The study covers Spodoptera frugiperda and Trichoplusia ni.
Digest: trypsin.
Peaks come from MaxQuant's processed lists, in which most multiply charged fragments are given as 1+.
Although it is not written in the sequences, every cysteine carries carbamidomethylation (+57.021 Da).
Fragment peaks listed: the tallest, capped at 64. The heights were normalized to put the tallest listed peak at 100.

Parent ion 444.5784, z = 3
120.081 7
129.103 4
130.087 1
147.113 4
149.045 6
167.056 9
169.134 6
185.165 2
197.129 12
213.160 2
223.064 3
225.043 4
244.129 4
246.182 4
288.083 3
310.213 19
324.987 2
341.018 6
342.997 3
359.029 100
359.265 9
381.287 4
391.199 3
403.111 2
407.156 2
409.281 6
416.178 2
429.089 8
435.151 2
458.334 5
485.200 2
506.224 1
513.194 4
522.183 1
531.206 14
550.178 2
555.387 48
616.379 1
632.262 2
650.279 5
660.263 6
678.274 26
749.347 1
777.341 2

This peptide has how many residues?
Residue count: 12.

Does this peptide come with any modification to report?
Yep: deamidation on N3.

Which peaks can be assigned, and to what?
147.113 (y1 +K), 246.182 (y2 +V), 359.265 (y3 +L), 458.334 (y4 +V), 555.387 (y5 +P), 244.129 (b2 +KD), 416.178 (b4 +N(+0.98)G), 531.206 (b5 +D), 678.274 (b6 +F), 777.341 (b7 +V), 129.103 (y1-H2O), 130.087 (y1-NH3), 513.194 (b5-H2O), 660.263 (b6-H2O), 650.279 (a6), 749.347 (a7), 288.083 (internal DN(+0.98)G), 310.213 (internal PVL), 403.111 (internal DN(+0.98)GD), 409.281 (internal VPVL), 435.151 (internal N(+0.98)GDF), 120.081 (immonium F)

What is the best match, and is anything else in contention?
KDN(+0.98)GDFVPVLVK [strong]

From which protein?
10 kDa heat shock protein, mitochondrial (Hsp10, A0A7G9U7K3, Trichoplusia ni), residues 55 to 66.